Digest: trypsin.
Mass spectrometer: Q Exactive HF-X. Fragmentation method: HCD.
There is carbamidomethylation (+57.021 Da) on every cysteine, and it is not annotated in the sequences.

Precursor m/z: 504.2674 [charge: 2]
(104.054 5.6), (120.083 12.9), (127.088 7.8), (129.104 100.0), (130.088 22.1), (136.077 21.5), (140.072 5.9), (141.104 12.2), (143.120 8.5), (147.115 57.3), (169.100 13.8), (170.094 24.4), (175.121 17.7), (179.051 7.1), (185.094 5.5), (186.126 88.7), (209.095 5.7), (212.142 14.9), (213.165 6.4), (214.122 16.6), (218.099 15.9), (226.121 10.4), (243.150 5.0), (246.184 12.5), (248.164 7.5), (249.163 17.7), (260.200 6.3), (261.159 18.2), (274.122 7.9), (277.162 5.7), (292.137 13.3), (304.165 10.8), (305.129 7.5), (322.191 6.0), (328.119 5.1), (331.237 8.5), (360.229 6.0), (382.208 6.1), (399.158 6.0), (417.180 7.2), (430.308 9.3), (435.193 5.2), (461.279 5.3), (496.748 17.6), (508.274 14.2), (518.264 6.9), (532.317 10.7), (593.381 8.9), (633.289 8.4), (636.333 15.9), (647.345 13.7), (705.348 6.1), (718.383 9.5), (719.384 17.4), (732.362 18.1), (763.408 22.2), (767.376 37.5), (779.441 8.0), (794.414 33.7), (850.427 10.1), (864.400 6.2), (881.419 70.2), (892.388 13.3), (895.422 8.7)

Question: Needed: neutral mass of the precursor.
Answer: Applying (m/z − 1.00728) × 2 yields 1006.520 Da.

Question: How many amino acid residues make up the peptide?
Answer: 9 residues in total.

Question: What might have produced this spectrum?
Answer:
1. NVFDATVNK (0.99)

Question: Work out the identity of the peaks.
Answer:
  120.083 immonium F
  129.104 y1-18
  130.088 y1-17
  147.115 y1
  186.126 a2
  214.122 b2
  261.159 y2
  360.229 y3
  435.193 internal FDAT
  461.279 y4
  532.317 y5
  647.345 y6
  794.414 y7
Probable second peptide in the scan: KNMQWFR (2+, m/z 505.26): y1 175.121, b2 243.150, y2 322.191, y3 508.274, y4 636.333, y5 767.376, y6 881.419